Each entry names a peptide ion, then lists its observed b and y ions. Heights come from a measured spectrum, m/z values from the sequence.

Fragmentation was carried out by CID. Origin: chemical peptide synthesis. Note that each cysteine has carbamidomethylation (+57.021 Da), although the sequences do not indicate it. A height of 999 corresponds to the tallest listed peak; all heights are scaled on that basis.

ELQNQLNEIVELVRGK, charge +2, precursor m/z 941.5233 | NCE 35
360.235 333 y3+
371.193 83 b3+
459.304 250 y4+
485.235 55 b4+
572.388 527 y5+
578.838 55 y10++
613.294 83 b5+
635.380 28 y11++
699.409 83 y12++
701.430 999 y6+
726.378 83 b6+
756.431 416 y13++
800.499 943 y7+
820.460 555 y14++
840.421 111 b7+
868.471 111 b15++
877.002 278 y15++
913.583 721 y8+
969.464 139 b8+
1042.625 333 y9+
1082.548 194 b9+
1156.668 916 y10+
1181.616 194 b10+
1269.753 694 y11+
1310.659 166 b11+
1397.811 194 y12+
1423.743 83 b12+
1511.854 222 y13+
1522.811 83 b13+
1639.913 28 y14+
1678.912 55 b14+
1735.934 55 b15+

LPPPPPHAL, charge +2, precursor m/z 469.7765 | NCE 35
203.139 20 y2+
211.144 310 b2+
267.655 40 y5++
308.197 60 b3+
316.182 30 y6++
364.708 969 y7++
368.711 50 b7++
404.229 180 b8++
405.250 70 b4+
413.235 669 y8++
437.251 40 y4+
534.303 40 y5+
631.356 110 y6+
728.409 999 y7+
736.414 10 b7+
807.451 20 b8+

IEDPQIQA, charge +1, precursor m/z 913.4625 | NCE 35
331.198 20 y3+
556.309 300 y5+
583.272 120 b5+
671.336 100 y6+
696.356 999 b6+
824.415 679 b7+

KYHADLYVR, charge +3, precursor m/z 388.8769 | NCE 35
175.119 260 y1+
215.116 50 b3++
219.129 90 y3++
250.634 50 b4++
274.187 460 y2+
275.671 160 y4++
292.166 20 b2+
308.148 280 b5++
333.184 40 y5++
364.690 250 b6++
368.703 90 y6++
429.224 190 b3+
437.251 999 y3+
446.222 100 b7++
495.756 40 b8++
500.262 40 b4+
518.764 370 y8++
550.335 519 y4+
615.289 60 b5+
665.362 190 y5+
728.373 20 b6+
736.399 60 y6+

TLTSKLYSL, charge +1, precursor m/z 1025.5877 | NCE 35
316.187 20 b3+
403.219 20 b4+
495.281 20 y4+
531.314 130 b5+
623.376 70 y5+
644.398 599 b6+
710.408 120 y6+
807.461 999 b7+
811.456 110 y7+
894.493 619 b8+